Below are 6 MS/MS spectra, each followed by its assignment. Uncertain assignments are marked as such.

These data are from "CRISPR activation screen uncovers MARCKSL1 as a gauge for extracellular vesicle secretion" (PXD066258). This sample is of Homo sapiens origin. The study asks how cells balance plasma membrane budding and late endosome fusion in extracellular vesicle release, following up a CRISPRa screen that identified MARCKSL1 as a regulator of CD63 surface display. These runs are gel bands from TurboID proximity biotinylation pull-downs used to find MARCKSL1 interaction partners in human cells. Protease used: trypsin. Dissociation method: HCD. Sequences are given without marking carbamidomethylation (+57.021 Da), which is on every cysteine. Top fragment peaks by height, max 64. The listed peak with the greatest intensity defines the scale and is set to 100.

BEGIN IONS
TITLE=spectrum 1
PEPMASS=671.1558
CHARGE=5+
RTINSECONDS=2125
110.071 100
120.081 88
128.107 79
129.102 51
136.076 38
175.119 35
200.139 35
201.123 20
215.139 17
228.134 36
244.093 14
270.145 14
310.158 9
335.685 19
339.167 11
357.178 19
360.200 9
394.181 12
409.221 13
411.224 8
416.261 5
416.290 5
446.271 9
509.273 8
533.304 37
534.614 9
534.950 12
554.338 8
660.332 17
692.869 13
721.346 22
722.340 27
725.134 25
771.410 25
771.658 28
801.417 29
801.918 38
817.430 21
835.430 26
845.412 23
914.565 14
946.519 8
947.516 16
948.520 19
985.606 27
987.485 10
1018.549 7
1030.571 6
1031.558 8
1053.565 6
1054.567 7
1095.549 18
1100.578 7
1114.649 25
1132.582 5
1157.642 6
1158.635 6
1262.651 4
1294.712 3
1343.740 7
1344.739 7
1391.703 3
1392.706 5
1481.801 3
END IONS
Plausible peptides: unassigned

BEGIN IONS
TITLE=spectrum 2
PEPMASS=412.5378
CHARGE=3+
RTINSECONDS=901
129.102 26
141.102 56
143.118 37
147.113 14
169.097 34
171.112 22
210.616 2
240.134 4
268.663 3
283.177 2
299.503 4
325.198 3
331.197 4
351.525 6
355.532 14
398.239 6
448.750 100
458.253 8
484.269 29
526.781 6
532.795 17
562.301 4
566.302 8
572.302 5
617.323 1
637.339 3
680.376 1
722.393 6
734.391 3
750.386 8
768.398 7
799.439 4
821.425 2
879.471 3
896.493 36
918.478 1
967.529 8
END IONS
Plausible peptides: not identified

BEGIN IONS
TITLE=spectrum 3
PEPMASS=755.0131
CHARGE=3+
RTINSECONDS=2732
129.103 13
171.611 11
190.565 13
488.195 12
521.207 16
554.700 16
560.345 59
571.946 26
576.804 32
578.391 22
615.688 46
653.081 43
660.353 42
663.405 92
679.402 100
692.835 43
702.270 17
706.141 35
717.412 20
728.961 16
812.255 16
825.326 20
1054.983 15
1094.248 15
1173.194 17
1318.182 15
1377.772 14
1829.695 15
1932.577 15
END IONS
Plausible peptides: not identified

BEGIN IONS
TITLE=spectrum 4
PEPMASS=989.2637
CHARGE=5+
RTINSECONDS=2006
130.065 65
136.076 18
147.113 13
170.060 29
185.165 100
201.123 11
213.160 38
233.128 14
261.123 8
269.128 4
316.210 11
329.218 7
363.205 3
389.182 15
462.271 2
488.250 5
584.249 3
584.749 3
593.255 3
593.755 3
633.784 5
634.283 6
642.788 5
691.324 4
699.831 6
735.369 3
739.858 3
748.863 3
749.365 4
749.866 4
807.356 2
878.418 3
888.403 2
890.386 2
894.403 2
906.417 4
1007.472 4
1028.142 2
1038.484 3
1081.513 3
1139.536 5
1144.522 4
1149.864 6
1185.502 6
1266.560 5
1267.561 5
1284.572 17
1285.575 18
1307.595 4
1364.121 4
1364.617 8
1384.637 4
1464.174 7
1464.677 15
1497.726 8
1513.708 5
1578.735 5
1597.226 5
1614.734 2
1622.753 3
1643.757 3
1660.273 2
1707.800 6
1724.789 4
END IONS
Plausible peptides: no reliable match

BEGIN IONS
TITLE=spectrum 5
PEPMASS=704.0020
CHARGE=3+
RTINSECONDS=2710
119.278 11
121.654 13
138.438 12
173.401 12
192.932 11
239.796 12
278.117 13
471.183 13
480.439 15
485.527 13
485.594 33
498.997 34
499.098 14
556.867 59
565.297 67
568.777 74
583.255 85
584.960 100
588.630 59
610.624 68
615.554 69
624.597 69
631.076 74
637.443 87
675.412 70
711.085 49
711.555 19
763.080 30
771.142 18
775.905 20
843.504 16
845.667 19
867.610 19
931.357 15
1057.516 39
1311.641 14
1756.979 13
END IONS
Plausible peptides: not identified

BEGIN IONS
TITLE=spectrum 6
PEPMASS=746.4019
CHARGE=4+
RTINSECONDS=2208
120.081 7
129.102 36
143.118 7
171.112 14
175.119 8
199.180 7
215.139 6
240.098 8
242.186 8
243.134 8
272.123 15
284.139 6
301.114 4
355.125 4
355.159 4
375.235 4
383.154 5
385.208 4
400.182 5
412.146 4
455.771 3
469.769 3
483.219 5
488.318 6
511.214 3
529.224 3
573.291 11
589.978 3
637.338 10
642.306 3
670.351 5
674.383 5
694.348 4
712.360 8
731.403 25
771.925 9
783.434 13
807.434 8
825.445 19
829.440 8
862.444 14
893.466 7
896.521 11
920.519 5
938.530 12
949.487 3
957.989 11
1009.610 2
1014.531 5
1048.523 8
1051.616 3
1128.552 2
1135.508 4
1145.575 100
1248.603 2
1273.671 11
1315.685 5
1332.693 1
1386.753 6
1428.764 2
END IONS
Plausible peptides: unassigned